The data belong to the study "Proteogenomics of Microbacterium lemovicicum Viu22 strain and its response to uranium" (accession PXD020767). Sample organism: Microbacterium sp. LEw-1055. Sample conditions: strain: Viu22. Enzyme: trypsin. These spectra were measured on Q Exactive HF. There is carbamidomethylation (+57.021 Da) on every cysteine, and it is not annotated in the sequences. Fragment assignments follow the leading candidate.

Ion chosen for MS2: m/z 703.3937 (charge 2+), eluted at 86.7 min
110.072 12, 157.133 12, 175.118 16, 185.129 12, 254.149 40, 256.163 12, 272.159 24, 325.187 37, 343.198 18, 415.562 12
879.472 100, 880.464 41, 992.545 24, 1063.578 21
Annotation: {"y(1) +R": 175.12, "y(9)": 879.47, "y(10) +I": 992.55, "y(11) +A": 1063.58, "b(3) +ASL": 272.16, "b(4) +A": 343.20, "b(3)-H2O": 254.15, "b(4)-H2O": 325.19, "LA-CO internal": 157.13, "LA internal": 185.13, "LAA internal": 256.16}
Suggested sequence: ASLAAIGGTGIFATR
Posterior probability: 90%
Molecular formula: C62H104N18O19
Precursor error: +0.2 ppm
Share of listed intensity explained: 83%
Cleavages seen: 5 of 14
Precursor neutral mass: 1404.773 Da
Order not fixed by the main ion series: A1-L3, G7-T14